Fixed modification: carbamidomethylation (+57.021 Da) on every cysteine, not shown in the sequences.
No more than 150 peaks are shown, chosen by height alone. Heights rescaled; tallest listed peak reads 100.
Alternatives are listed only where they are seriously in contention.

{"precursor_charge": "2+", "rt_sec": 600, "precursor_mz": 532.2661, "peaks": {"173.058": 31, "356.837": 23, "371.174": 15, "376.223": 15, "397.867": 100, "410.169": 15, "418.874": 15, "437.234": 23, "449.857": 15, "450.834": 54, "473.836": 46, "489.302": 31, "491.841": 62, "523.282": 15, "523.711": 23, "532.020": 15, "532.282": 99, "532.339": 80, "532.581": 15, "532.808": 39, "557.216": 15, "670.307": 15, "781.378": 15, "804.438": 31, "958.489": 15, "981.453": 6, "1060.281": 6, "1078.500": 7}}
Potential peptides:
1. DGSDSIIQTK - 0.90
Elemental formula: C43H74N12O19; Theoretical neutral mass: 1062.5193 Da; Precursor error: -1.6 ppm; Explained intensity: 19%; Bond coverage: 4 of 9; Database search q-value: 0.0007; Observed mass: 1062.518 Da; Order taken from the database: D1-G2, D4-I6, Q8-K10
Ion assignments:
173.058 → b2+
376.223 → y3+
437.234 → y8-H2O++
489.302 → y4+
557.216 → b6-H2O+
670.307 → b7-H2O+
804.438 → y7+

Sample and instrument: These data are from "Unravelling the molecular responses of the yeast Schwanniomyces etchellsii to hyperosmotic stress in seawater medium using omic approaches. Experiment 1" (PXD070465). Recorded for this sample: organism: Schwanniomyces etchellsii; strain: CECT 11406; material: yeast cells. The digest was prepared with trypsin. Run on TripleTOF 6600+.